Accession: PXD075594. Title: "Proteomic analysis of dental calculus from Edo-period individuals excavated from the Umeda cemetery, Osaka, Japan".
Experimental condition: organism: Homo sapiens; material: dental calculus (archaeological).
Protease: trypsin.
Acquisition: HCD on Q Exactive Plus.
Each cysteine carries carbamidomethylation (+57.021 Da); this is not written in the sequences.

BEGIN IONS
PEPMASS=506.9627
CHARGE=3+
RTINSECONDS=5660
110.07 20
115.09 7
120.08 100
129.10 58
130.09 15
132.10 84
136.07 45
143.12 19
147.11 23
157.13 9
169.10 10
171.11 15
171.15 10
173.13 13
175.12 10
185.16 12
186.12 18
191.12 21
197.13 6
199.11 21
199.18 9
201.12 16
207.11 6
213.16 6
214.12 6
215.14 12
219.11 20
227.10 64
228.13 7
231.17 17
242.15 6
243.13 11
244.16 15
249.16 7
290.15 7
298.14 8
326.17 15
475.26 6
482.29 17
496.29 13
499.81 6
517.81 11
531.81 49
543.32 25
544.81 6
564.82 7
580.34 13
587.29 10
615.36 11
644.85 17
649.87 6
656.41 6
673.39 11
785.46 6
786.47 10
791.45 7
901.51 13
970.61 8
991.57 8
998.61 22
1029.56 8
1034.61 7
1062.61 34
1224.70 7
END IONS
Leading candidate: KFM(ox)RIVSLAPEVI [confident]
Mods: oxidation on M3
Molecular formula: C70H119N17O18S
Theoretical neutral mass: 1517.8640 Da
Explained intensity: 37%
Backbone bonds with an ion: 6 of 12
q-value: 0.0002
Order taken from the database: K1-V6, S7-L8
Marked peaks: 120.08 = imm F | 132.10 = y(1) | 213.16 = y(2)-18 | 231.17 = y(2) | 298.14 = internal APE | 326.17 = internal PEV | 496.29 = b(8)(2+) | 531.81 = b(9)(2+) | 580.34 = b(10)(2+) | 644.85 = b(11)(2+) | 791.45 = b(6) | 991.57 = b(8) | 998.61 = b(9)-64 | 1034.61 = a(9) | 1062.61 = b(9) | 1224.70 = b(11)-64